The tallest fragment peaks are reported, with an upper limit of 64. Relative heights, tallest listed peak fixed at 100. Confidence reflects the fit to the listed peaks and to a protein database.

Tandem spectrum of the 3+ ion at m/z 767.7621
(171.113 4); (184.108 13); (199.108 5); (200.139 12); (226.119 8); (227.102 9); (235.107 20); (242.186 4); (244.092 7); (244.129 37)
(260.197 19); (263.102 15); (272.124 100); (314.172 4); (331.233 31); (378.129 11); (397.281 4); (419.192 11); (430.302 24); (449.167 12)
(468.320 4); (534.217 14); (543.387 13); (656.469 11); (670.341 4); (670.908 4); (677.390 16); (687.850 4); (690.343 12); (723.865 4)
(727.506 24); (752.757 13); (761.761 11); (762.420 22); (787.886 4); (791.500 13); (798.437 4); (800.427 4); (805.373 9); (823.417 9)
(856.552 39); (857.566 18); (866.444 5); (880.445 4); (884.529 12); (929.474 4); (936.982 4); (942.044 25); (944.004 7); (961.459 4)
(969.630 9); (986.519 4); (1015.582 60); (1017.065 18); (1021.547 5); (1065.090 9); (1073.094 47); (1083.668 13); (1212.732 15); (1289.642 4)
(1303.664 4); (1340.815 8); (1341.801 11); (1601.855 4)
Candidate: [+57.0215]-VDFDADKLKENLEALLVALK
Estimated confidence: 80%
Precursor neutral mass: 2300.264 Da
Explained peaks: 171.113 (int VA), 235.107 (int DF-28), 242.186 (y2-18), 244.092 (int EN), 244.129 (a2), 260.197 (y2), 263.102 (int DF), 272.124 (b2), 314.172 (int LEA), 331.233 (y3), 378.129 (int DFD), 397.281 (int ALLV), 419.192 (b3), 430.302 (y4), 449.167 (int DFDA), 534.217 (b4), 543.387 (y5), 656.469 (y6), 670.908 (y12^2+), 677.390 (y18^3+), 727.506 (y7), 761.761 (parent-18^3+), 787.886 (b13^2+), 791.500 (y14^2+), 856.552 (y8), 884.529 (y16^2+), 942.044 (y17^2+), 961.459 (b8), 969.630 (y9), 1015.582 (y18^2+), 1021.547 (b18^2+), 1073.094 (y19^2+), 1083.668 (y10), 1212.732 (y11), 1340.815 (y12)

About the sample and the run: Digest: trypsin. Fragmented using HCD.